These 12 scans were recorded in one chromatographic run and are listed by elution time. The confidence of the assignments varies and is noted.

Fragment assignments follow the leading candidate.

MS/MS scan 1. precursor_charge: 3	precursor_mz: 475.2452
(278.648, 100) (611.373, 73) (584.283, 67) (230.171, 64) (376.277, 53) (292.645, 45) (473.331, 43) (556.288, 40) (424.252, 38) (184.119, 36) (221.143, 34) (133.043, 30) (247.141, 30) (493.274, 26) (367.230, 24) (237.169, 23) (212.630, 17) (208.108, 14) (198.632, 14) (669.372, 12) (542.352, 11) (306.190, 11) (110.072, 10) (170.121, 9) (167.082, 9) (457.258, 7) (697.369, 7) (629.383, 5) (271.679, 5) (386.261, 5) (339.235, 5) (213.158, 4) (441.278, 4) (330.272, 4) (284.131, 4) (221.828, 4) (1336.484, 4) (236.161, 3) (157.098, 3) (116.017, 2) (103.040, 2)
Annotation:
y1 376.28
y2 473.33
y2^2+ 237.17
b1 367.23
b1^2+ 184.12
b2 424.25
b2^2+ 212.63
b3 584.28
b3^2+ 292.65
b4 697.37
y3-H3PO4 542.35
y3-H3PO4^2+ 271.68
y4-H3PO4 629.38
a1 339.24
a3 556.29
a4 669.37
imm(H) 110.07
imm(C(cam)) 133.04
whole tag 230.17
Ranked matches:
  (+229.16)-HGC(+57.02)LSS(+79.97)PK(+229.16) - highly likely
Modifications: a TMT 6/10/11-plex tag on the N-terminus, carbamidomethylation on C3, phosphorylation on S6 and a TMT 6/10/11-plex tag on K8 | Order taken from the database: S5-S6

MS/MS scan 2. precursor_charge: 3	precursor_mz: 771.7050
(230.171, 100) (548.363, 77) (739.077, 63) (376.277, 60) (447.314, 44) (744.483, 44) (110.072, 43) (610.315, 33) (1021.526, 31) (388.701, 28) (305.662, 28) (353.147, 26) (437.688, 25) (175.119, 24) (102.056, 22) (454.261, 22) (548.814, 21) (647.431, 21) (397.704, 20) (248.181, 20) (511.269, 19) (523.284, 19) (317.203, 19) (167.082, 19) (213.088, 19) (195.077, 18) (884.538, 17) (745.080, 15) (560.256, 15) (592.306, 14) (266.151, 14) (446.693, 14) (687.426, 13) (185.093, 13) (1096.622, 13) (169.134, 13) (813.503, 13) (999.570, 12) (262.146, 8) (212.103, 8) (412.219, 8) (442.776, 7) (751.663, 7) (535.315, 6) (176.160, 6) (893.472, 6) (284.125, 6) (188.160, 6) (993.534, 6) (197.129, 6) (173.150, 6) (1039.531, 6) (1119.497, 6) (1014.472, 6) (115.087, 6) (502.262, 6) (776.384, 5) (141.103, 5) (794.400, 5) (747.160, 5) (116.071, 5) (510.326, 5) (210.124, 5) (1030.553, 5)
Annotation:
y1 376.28
y2 447.31
y3 548.36
y4 647.43
y5 744.48
b1 317.20
b2 454.26
b6^2+ 446.69
b8 1119.50
b8^2+ 560.26
y6-H3PO4 813.50
y6-H2O 893.47
y7-H3PO4 884.54
y7-H3PO4^2+ 442.78
y8-H3PO4 999.57
y9-H3PO4 1096.62
y9-H3PO4^2+ 548.81
b3-H3PO4 523.28
b3-H3PO4^2+ 262.15
b4-H3PO4 610.32
b4-H3PO4^2+ 305.66
b6-H3PO4 794.40
b6-H3PO4^2+ 397.70
b6-H2O^2+ 437.69
b8-H3PO4 1021.53
b8-H3PO4^2+ 511.27
internal SP-H2O 167.08
internal PV-CO 169.13
internal SP 185.09
internal PV 197.13
internal NP 212.10
internal PD 213.09
internal PDA 284.13
internal PSLN 412.22
imm(H) 110.07
whole tag 230.17
Ranked matches:
  (+229.16)-SHS(+79.97)SPSLNPDAS(+79.97)PVTAK(+229.16) - more likely than not
  (+229.16)-SHSS(+79.97)PSLNPDAS(+79.97)PVTAK(+229.16) - less likely
Positional isomers that this scan does not fully resolve.

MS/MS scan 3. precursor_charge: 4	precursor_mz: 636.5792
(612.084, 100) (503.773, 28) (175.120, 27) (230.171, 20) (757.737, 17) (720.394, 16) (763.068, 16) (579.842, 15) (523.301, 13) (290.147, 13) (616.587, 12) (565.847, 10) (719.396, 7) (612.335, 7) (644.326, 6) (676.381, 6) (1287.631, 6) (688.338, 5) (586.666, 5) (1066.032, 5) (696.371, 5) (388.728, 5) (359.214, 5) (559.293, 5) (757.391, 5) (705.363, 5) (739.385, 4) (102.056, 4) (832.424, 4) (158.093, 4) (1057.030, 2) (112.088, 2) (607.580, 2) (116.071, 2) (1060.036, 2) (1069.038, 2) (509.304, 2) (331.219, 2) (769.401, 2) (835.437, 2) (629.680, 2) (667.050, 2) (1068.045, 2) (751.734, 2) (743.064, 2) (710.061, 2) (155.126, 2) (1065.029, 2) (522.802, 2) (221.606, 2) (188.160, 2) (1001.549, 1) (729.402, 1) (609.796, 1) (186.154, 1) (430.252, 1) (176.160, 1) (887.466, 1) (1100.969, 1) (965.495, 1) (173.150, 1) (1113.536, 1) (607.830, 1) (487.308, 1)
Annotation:
y1 175.12
y2 290.15
y4^2+ 388.73
y6^2+ 503.77
b1 359.21
b2 430.25
b3 559.29
b4 688.34
b5^2+ 523.30
b6^2+ 579.84
y1-NH3 158.09
y9-H3PO4 1287.63
y9-H3PO4^2+ 644.33
b9-H3PO4^2+ 720.39
b11-H3PO4^2+ 835.44
a1 331.22
precursor-H3PO4^4+ 612.08
internal EK(+229.16) 487.31
imm(E) 102.06
imm(R-NH3) 112.09
whole tag 230.17
precursor-H3PO4^4+ isotope 612.34
Ranked matches:
  (+229.16)-EAEEK(+229.16)LPS(+79.97)DTEK(+229.16)EDR - highly likely
Modifications: a TMT 6/10/11-plex tag on the N-terminus, a TMT 6/10/11-plex tag on K5, phosphorylation on S8 and a TMT 6/10/11-plex tag on K12 | Order taken from the database: P7-D9, T10-E11, K12-E13

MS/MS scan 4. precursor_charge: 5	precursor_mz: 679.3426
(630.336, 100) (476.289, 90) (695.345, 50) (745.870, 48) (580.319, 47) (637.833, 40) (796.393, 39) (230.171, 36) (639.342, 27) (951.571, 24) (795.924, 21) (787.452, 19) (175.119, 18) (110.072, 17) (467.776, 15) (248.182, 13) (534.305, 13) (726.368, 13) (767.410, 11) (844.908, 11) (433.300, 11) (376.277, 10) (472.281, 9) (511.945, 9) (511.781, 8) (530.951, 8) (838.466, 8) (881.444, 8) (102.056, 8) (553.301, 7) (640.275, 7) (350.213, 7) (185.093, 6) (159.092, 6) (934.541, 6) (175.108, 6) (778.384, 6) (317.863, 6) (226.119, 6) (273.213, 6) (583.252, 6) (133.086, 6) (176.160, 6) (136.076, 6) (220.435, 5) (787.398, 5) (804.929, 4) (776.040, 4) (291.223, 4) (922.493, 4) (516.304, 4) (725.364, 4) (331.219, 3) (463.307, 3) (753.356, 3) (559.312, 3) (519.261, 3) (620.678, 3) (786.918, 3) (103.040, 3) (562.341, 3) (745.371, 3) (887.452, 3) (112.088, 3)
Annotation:
y1 376.28
y2 433.30
y3 562.34
y5 787.45
y6^2+ 472.28
y8^2+ 580.32
y9^2+ 637.83
y10^2+ 695.35
y11^2+ 745.87
y12^2+ 796.39
y14^2+ 881.44
b13^2+ 844.91
b7-H3PO4 951.57
b7-H3PO4^2+ 476.29
b12-H3PO4^2+ 767.41
b13-H3PO4^2+ 795.92
internal PQ 226.12
internal PPWSD 583.25
internal PPWSDG 640.28
imm(E) 102.06
imm(R-NH3) 112.09
imm(W) 159.09
whole tag 230.17
Ranked matches:
  (+229.16)-RAPTRGT(+79.97)PPWSDGLTTDDSERPQEGK(+229.16) - highly likely
  (+229.16)-RAPT(+79.97)RGTPPWSDGLTTDDSERPQEGK(+229.16) - less likely
Positional isomers that this scan does not fully resolve.
Modifications: a TMT 6/10/11-plex tag on the N-terminus, phosphorylation on T7 and a TMT 6/10/11-plex tag on K26 | Order taken from the database: R1-D12, S19-E20, P22-Q23

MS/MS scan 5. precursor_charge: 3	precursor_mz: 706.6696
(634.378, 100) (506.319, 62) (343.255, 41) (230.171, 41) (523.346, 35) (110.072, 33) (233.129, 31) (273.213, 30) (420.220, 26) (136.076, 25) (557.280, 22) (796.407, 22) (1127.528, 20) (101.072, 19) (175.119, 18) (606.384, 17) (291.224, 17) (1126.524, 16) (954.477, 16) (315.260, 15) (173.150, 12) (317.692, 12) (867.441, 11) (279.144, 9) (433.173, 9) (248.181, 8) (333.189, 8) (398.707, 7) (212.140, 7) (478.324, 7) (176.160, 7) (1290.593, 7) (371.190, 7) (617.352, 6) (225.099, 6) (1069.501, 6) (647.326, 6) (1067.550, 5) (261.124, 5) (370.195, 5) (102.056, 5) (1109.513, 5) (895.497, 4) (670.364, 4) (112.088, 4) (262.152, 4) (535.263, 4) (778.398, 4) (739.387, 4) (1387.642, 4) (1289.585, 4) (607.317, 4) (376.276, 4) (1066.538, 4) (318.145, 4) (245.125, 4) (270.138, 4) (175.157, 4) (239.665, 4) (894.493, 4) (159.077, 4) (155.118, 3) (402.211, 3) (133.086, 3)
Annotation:
y1 175.12
y2 262.15
y3 333.19
y4 420.22
y5 557.28
y5^2+ 279.14
y6 670.36
b1 343.26
b2 506.32
b3 634.38
b5 894.49
b7 1066.54
y2-NH3 245.13
y4-H2O 402.21
y5-H2O^2+ 270.14
y7-H3PO4 739.39
y7-H3PO4^2+ 370.20
y8-H3PO4 796.41
y8-H3PO4^2+ 398.71
y9-H3PO4 867.44
y10-H3PO4 954.48
y11-H3PO4 1069.50
y12-H3PO4 1126.52
y13-H3PO4 1289.59
b3-NH3 617.35
a1 315.26
a2 478.32
a3 606.38
internal SA 159.08
internal HS 225.10
internal PY-CO 233.13
internal PY 261.12
internal PYG 318.15
internal PYGD 433.17
imm(Q) 101.07
imm(H) 110.07
imm(R-NH3) 112.09
imm(Y) 136.08
whole tag 230.17
y12-H3PO4 isotope 1127.53
Ranked matches:
  (+229.16)-LYQPYGDSAGS(+79.97)LHSASR - almost certain
Modifications: a TMT 6/10/11-plex tag on the N-terminus and phosphorylation on S11 | Order taken from the database: P4-Y5, G6-D7, S8-S11

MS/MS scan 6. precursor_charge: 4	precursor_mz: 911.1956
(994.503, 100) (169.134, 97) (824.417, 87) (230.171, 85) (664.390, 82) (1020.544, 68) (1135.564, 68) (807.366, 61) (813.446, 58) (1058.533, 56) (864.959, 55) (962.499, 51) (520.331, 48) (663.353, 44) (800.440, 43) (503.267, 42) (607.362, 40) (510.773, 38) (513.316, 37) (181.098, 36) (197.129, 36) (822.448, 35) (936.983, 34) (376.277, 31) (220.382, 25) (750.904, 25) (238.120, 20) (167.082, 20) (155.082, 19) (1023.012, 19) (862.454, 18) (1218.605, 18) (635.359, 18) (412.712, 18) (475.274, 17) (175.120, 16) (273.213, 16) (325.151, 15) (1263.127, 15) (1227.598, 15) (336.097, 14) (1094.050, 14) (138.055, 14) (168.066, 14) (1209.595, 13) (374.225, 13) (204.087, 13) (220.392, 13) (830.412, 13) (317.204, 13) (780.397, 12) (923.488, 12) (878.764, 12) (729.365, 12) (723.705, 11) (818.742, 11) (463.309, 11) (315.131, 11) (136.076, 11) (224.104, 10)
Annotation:
y1 376.28
y2 463.31
y3 520.33
y4 607.36
y5 664.39
y6 824.42
y6^2+ 412.71
y7 923.49
y8 1020.54
y8^2+ 510.77
b2 374.23
b3 503.27
b5 729.37
b6 830.41
b10^2+ 750.90
b11^2+ 800.44
b12^2+ 864.96
b14^2+ 936.98
a3 475.27
whole tag 230.17
Ranked matches:
  (+229.16)-GSEPETPSEK(+229.16)VEGSNGAAT(+79.97)PSAPVC(+57.02)GSGSK(+229.16) - more likely than not
  (+229.16)-GSEPETPSEK(+229.16)VEGSNGAATPS(+79.97)APVC(+57.02)GSGSK(+229.16) - less likely
Positional isomers that this scan does not fully resolve.

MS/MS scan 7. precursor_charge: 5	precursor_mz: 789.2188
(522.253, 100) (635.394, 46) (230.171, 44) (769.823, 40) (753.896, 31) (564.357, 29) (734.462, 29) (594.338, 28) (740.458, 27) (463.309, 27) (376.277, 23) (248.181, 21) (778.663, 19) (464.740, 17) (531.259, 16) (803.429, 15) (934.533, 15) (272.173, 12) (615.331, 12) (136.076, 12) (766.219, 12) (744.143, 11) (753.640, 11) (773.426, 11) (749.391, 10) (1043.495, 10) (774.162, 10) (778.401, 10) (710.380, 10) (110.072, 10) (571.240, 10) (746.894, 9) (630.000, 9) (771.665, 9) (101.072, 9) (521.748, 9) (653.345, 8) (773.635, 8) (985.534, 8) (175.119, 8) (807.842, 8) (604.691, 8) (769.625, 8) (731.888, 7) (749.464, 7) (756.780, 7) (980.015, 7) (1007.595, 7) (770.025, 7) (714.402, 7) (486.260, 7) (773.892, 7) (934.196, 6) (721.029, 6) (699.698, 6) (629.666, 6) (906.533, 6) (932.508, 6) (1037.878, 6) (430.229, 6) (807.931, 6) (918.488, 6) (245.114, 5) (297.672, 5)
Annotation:
y1 376.28
y2 463.31
y3 564.36
y4 635.39
y5 734.46
y8 1007.60
y15^3+ 744.14
y20^3+ 934.53
b5^2+ 430.23
b7^2+ 571.24
b6-H3PO4^2+ 464.74
b7-H3PO4 1043.50
b7-H3PO4^2+ 522.25
b12-H3PO4^2+ 807.84
precursor-H3PO4^5+ 769.63
imm(Q) 101.07
whole tag 230.17
Ranked matches:
  (+229.16)-ESRQES(+79.97)DPEDDDVK(+229.16)K(+229.16)PALQSSVVATSK(+229.16) - more likely than not
  (+229.16)-ES(+79.97)RQESDPEDDDVK(+229.16)K(+229.16)PALQSSVVATSK(+229.16) - less likely
Positional isomers that this scan does not fully resolve.

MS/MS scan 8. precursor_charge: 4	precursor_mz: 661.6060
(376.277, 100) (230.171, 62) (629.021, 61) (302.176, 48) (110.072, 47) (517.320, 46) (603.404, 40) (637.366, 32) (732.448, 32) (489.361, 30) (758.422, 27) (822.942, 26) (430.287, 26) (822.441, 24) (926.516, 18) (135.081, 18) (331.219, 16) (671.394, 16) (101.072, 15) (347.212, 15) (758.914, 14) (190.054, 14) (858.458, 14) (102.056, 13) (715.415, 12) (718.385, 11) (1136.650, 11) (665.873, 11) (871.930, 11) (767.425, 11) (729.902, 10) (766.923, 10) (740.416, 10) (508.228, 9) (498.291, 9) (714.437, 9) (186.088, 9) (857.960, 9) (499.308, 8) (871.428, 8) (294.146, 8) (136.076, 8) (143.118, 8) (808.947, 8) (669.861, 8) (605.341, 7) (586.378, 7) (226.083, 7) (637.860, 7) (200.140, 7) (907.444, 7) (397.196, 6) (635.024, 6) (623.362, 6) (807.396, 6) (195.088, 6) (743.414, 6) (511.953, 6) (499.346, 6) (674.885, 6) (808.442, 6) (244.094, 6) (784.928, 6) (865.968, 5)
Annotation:
y1 376.28
y2 489.36
y3 603.40
y4 732.45
b1 331.22
b2 430.29
b3 517.32
b5 671.39
b6 758.42
b14^2+ 807.40
b15^2+ 871.43
y3-NH3 586.38
y4-H2O 714.44
y4-NH3 715.42
b3-H2O 499.31
b6-H2O 740.42
b8-H3PO4 926.52
b10-H3PO4 1136.65
b11-H3PO4^2+ 637.37
b12-H3PO4^2+ 665.87
b13-H3PO4^2+ 729.90
b15-H3PO4^2+ 822.44
b16-H3PO4^2+ 857.96
internal GQ 186.09
internal HG 195.09
internal EN-H2O 226.08
internal EN 244.09
imm(Q) 101.07
imm(E) 102.06
imm(H) 110.07
whole tag 230.17
b15-H3PO4^2+ isotope 822.94
b16-H3PO4^2+ isotope 858.46
b15^2+ isotope 871.93
Ranked matches:
  (+229.16)-TVSPGSVS(+79.97)PIHGQGQAVENLK(+229.16) - highly likely
Modifications: a TMT 6/10/11-plex tag on the N-terminus, phosphorylation on S8 and a TMT 6/10/11-plex tag on K21 | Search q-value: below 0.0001 | Order taken from the database: P4-G5, V7-G14, A16-V17

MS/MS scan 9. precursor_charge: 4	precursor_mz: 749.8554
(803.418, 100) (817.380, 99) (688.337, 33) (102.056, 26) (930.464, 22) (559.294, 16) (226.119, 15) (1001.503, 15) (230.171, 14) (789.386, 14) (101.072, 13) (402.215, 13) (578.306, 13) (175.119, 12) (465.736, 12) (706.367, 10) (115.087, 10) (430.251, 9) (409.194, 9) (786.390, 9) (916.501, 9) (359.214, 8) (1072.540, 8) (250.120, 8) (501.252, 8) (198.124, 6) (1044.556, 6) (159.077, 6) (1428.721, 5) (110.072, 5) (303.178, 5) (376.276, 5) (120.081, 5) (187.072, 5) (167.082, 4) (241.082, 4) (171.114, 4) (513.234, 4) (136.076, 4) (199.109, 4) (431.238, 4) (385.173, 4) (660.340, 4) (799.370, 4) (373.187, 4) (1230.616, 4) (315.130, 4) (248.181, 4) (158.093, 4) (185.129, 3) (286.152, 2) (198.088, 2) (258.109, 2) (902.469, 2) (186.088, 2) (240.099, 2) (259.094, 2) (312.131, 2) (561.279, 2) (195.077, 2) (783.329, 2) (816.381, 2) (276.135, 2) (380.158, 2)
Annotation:
y1 175.12
y2 303.18
y3 431.24
y4 578.31
y5 706.37
y6 803.42
y6^2+ 402.22
y7 916.50
y8 1044.56
y10 1230.62
y12 1428.72
b1 359.21
b2 430.25
b3 559.29
b4 688.34
b5 817.38
b6 930.46
b7 1001.50
b8 1072.54
y1-NH3 158.09
y2-NH3 286.15
y4-NH3 561.28
y6-NH3 786.39
b5-H2O 799.37
a4 660.34
a5 789.39
a6 902.47
internal AS 159.08
internal PT-CO 171.11
internal LA 185.13
internal GQ 186.09
internal GE 187.07
internal PQ-CO 198.12
internal PT 199.11
internal PQ 226.12
internal EQ-H2O 240.10
internal EE-H2O 241.08
internal EQ 258.11
internal EE 259.09
internal QF 276.14
internal GEQ 315.13
internal PQF 373.19
internal PTGE 385.17
internal PTGEQ 513.23
imm(Q) 101.07
imm(E) 102.06
imm(F) 120.08
whole tag 230.17
Ranked matches:
  (+229.16)-EAEEELAASGGQS(+79.97)PTGEQIPQFQQR - more likely than not
  (+229.16)-EAEEELAAS(+79.97)GGQSPTGEQIPQFQQR - less likely
Positional isomers that this scan does not fully resolve.

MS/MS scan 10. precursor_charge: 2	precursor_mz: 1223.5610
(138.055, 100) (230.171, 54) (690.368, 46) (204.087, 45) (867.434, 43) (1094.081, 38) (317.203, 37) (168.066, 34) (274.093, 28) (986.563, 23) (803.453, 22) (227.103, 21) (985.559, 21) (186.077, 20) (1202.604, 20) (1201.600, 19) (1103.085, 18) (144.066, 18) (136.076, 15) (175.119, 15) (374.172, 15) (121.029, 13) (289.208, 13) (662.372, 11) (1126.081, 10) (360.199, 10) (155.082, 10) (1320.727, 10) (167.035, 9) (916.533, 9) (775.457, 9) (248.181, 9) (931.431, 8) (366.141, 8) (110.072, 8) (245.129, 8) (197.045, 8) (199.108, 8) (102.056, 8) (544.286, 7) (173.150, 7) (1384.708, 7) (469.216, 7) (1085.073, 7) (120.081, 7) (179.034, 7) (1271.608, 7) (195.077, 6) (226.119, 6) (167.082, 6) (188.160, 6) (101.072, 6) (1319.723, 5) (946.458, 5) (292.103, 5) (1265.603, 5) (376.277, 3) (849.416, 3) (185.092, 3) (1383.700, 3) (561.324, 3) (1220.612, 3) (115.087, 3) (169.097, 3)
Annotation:
y1 175.12
y3 360.20
y8 931.43
b1 317.20
b3 561.32
b4 690.37
b5 803.45
b6 916.53
y5-CH4SO 544.29
y8-CH4SO 867.43
y12-H3PO4 1265.60
b7-H3PO4 985.56
a1 289.21
a4 662.37
a5 775.46
internal PFE 374.17
imm(Q) 101.07
imm(E) 102.06
imm(F) 120.08
whole tag 230.17
b7-H3PO4 isotope 986.56
Ranked matches:
  (+229.16)-SPFEIIS(+79.97)PPAS(+79.97)PPEM(+15.99)TGQR - almost certain
Modifications: a TMT 6/10/11-plex tag on the N-terminus, phosphorylation on S7, phosphorylation on S11 and oxidation on M15 | Order taken from the database: P2-F3, S7-S11, P12-T16, G17-Q18

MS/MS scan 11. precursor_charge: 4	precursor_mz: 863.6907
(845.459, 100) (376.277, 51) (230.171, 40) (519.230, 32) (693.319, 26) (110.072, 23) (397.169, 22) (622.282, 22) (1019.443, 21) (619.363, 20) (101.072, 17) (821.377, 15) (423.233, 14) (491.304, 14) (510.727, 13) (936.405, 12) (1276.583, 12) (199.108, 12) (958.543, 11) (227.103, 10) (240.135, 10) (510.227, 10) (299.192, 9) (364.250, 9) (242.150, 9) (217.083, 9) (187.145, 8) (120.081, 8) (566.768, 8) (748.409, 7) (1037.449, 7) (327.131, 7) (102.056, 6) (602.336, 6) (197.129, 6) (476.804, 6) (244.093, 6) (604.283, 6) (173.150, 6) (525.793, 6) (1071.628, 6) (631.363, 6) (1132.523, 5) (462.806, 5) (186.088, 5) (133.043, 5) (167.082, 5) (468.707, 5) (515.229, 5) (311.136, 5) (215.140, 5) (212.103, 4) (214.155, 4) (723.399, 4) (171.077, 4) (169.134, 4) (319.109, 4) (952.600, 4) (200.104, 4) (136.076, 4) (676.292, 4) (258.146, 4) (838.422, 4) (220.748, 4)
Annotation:
y1 376.28
y2 491.30
y3 619.36
y4 748.41
y5 845.46
y5^2+ 423.23
y6 958.54
y7 1071.63
b1 397.17
b3 622.28
b4 693.32
b5 821.38
b6 936.41
b7 1037.45
y3-NH3 602.34
b4-NH3 676.29
b5-H3PO4 723.40
b6-H3PO4 838.42
b7-H2O 1019.44
b8-H2O 1132.52
b10-H2O 1276.58
internal GQ 186.09
internal TL-CO 187.15
internal TL-H2O 197.13
internal PE-CO 199.11
internal QA 200.10
internal IQ-CO 214.16
internal TL 215.14
internal DT 217.08
internal PE 227.10
internal LGS-H2O 240.14
internal IQ 242.15
internal QD 244.09
internal LGS 258.15
internal TGC(+57.02) 319.11
imm(Q) 101.07
imm(E) 102.06
imm(C(cam)) 133.04
whole tag 230.17
Ranked matches:
  (+229.16)-S(+79.97)PQAQDTLGSLAGGQTGC(+57.02)TIQLLPEQDK(+229.16) - highly likely
Modifications: a TMT 6/10/11-plex tag on the N-terminus, phosphorylation on S1, carbamidomethylation on C18 and a TMT 6/10/11-plex tag on K28 | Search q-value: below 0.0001 | Order taken from the database: P2-Q3, L8-Q21

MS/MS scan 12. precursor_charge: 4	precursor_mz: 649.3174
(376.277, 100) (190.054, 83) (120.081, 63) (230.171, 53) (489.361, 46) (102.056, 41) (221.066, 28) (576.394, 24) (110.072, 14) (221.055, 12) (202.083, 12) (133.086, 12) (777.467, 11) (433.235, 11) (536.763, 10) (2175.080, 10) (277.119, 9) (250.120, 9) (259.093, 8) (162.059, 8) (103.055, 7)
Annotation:
y1 376.28
y2 489.36
y3 576.39
y5 777.47
b1 190.05
b7-H3PO4^2+ 536.76
a1 162.06
internal SN 202.08
internal EE 259.09
internal EF 277.12
imm(E) 102.06
imm(F) 120.08
whole tag 230.17
Ranked matches:
  (+42.01)-M(+15.99)ES(+79.97)PTK(+229.16)EIEEFESNSLK(+229.16) - more likely than not
  (+42.01)-M(+15.99)ESPT(+79.97)K(+229.16)EIEEFESNSLK(+229.16) - less likely
Positional isomers that this scan does not fully resolve.

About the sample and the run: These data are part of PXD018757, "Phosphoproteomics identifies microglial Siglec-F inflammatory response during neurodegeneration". organism=Mus musculus. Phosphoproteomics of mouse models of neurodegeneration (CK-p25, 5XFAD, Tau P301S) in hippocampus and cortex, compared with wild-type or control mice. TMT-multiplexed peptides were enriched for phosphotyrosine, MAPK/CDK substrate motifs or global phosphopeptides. Conditions of this sample: method: TMT labelled, phosphopeptide enrichment, LC-MS/MS. The protein sample was treated with trypsin for digestion. Dissociation method: HCD.